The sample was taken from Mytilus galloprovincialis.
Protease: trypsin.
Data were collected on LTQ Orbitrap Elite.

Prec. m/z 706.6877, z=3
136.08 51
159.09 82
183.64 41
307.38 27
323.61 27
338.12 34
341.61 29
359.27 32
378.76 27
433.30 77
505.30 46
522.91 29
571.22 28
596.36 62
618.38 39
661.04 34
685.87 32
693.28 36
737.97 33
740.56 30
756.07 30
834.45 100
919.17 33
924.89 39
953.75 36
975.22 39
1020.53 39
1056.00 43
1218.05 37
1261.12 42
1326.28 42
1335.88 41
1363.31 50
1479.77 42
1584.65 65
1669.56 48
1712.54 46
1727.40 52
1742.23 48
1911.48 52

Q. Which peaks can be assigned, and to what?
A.
y2 433.30
y3 596.36
b2 505.30
b3 618.38
b5 834.45
b6 1020.53
imm Y 136.08
imm W 159.09

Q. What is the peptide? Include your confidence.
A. (+229.16)-FQITDWEEEDYGK(+229.16), 0.99